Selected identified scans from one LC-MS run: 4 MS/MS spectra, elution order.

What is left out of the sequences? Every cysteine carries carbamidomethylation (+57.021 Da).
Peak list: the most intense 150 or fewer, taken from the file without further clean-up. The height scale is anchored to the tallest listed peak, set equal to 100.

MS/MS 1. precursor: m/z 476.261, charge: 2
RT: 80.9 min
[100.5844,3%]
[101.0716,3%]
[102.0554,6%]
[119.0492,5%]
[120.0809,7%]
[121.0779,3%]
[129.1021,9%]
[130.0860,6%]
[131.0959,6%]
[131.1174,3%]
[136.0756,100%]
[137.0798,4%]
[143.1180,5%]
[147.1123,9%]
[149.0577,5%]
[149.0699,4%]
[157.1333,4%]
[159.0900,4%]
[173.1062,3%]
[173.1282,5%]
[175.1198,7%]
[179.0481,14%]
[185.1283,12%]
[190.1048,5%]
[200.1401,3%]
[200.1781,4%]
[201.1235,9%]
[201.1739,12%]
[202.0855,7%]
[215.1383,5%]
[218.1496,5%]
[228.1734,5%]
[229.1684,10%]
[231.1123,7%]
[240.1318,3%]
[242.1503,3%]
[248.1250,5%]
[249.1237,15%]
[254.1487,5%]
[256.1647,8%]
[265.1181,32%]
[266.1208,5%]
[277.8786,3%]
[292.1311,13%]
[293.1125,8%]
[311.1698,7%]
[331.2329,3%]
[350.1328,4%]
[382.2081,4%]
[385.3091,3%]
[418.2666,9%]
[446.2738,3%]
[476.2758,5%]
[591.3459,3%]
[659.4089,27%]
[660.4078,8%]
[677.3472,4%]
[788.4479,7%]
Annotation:
m/z 102.0554: imm. E
m/z 129.1021: y1-H2O
m/z 130.0860: y1-NH3
m/z 136.0756: imm. Y
m/z 137.0798: imm. Y isotope
m/z 147.1123: y1
m/z 157.1333: internal-AI-CO
m/z 185.1283: internal-AI
m/z 200.1401: y2-H2O
m/z 201.1235: y2-NH3
m/z 218.1496: y2
m/z 242.1503: internal-GAI
m/z 265.1181: a2
m/z 266.1208: a2 isotope
m/z 293.1125: b2
m/z 331.2329: y3
m/z 350.1328: b3
m/z 418.2666: y4
m/z 659.4089: y7
m/z 660.4078: y7 isotope
m/z 788.4479: y8
Potential peptides:
  YEGAISLAK (prob. 0.99)
Chemical formula: C43H70N10O14
Share of listed intensity explained: 56%
Protein match: Thioredoxin domain-containing protein (LOC112285867, A0A2K1K6J3)
Protein positions: 167-175

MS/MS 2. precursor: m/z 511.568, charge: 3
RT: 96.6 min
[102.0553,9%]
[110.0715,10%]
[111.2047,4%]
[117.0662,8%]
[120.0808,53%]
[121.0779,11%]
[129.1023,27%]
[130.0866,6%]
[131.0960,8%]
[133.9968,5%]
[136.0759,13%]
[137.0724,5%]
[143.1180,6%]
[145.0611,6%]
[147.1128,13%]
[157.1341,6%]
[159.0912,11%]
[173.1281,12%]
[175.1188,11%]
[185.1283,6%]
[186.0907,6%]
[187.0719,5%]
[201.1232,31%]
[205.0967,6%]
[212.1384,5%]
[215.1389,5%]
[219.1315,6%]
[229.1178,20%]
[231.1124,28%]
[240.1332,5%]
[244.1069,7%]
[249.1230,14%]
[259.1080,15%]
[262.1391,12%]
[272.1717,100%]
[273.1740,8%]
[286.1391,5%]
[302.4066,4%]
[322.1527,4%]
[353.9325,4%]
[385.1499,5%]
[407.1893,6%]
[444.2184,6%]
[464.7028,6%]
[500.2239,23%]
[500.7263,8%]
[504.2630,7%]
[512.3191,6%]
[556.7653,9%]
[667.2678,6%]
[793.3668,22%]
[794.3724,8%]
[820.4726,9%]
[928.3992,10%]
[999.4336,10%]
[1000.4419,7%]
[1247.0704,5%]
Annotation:
m/z 102.0553: a1
m/z 110.0715: imm. H
m/z 120.0808: imm. F
m/z 129.1023: y1-H2O
m/z 130.0866: y1-NH3
m/z 147.1128: y1
m/z 249.1230: a2
m/z 259.1080: b2-H2O
m/z 262.1391: y2
m/z 407.1893: y7 2+
m/z 464.7028: y8 2+
m/z 500.2239: y9 2+
m/z 500.7263: y9 2+ isotope
m/z 504.2630: y4
m/z 556.7653: y10 2+
m/z 928.3992: y8
m/z 999.4336: y9
m/z 1000.4419: y9 isotope
Potential peptides:
  EFGSLADGDHLEDK (prob. 0.99)
Chemical formula: C65H97N17O26
Share of listed intensity explained: 36%
Protein match: Lysine--tRNA ligase (LOC112281641, A0A2K1KMK5)
Protein positions: 108-121

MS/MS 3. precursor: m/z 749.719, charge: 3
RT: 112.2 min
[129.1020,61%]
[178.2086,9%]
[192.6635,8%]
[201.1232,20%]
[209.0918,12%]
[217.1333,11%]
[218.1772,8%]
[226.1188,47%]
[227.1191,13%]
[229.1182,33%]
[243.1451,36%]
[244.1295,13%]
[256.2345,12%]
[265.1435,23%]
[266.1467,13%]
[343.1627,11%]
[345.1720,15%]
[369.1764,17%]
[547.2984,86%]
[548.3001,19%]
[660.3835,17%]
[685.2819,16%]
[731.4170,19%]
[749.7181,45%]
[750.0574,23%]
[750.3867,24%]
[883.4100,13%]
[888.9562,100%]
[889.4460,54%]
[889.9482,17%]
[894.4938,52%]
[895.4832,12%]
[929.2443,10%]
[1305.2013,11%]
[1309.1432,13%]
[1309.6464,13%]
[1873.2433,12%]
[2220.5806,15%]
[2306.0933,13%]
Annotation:
m/z 201.1232: a2
m/z 229.1182: b2
m/z 243.1451: internal-NK
m/z 244.1295: internal-DK
m/z 343.1627: b3
m/z 369.1764: internal-PAAE
m/z 547.2984: y5
m/z 548.3001: y5 isotope
m/z 660.3835: y6
m/z 731.4170: y7
m/z 749.7181: precursor 3+
m/z 750.0574: precursor 3+ isotope
m/z 750.3867: precursor 3+ 2nd isotope
m/z 888.9562: y17 2+
m/z 894.4938: y8
Potential peptides:
  VENKPAAEVGDDKYAIPFAGR (prob. 0.90)
Chemical formula: C100H155N27O32
Share of listed intensity explained: 54%
Protein match: GST N-terminal domain-containing protein (LOC112280458, A0A2K1KUA5)
Protein positions: 112-132

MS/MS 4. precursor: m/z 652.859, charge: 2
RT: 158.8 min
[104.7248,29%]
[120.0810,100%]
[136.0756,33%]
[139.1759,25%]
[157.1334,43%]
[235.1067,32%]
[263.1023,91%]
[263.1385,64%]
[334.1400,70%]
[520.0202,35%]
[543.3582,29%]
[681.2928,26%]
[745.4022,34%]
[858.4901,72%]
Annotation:
m/z 120.0810: imm. F
m/z 235.1067: a2
m/z 263.1023: b2
m/z 334.1400: b3
m/z 745.4022: y6
m/z 858.4901: y7
Potential peptides:
  FDAILNELEIK (prob. 0.90)
Chemical formula: C60H97N13O19
Share of listed intensity explained: 58%
Protein match: Carbamoyl phosphate synthase arginine-specific large chain, chloroplastic (LOC112275723, A0A2K1L282)
Protein positions: 832-842

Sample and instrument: Sample: Physcomitrium patens. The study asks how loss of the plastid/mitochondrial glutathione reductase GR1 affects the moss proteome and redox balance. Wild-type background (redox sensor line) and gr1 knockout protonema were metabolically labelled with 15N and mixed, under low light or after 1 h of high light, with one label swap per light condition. Sample conditions: material: protonema; treatment: high light; time: 1 h; mixed genotypes: wild type background (plastid roGFP2 sensor line) and gr1 knockout. Digestion was done with trypsin. Fragment spectra were generated by HCD and measured on Q Exactive.